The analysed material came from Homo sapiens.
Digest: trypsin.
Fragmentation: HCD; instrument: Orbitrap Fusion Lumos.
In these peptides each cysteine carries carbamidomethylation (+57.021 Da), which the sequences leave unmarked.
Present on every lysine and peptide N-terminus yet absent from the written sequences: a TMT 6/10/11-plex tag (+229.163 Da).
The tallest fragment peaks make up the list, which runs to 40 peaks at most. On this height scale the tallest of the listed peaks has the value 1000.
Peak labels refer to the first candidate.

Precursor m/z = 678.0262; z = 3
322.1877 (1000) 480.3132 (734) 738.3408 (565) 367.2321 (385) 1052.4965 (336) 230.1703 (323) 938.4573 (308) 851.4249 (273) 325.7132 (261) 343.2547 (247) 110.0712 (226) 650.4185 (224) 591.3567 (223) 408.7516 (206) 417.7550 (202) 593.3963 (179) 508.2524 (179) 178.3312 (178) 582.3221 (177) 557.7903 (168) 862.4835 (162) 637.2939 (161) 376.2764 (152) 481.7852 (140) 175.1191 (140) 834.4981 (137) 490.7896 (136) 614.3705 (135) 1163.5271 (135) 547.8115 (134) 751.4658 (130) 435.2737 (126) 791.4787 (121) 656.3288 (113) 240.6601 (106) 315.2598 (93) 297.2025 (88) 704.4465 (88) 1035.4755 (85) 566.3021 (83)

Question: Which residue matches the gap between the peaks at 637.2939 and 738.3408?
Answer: With a residue mass of 101.0477, threonine (T) matches the gap of 101.0469.

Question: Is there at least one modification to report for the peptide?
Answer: No, nothing to report.

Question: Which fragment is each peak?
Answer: 110.0712 is immonium H, 175.1191 is y1, 230.1703 is intact tag, 240.6601 is b2²⁺, 297.2025 is b3²⁺, 315.2598 is a1, 322.1877 is y2, 325.7132 is b4²⁺, 343.2547 is b1, 367.2321 is b5-H2O²⁺, 417.7550 is b6-H2O²⁺, 480.3132 is b2, 481.7852 is b7-H2O²⁺, 490.7896 is b7²⁺, 508.2524 is y4, 547.8115 is b8²⁺, 582.3221 is b9-H2O²⁺, 593.3963 is b3, 637.2939 is y5, 650.4185 is b4, 738.3408 is y6, 751.4658 is b5, 834.4981 is b6-H2O, 851.4249 is y7, 938.4573 is y8, 1035.4755 is y9-NH3, 1052.4965 is y9, 1163.5271 is y10-NH3

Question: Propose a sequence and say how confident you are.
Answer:
1. LHLGTTQNSLTEADFR (0.99)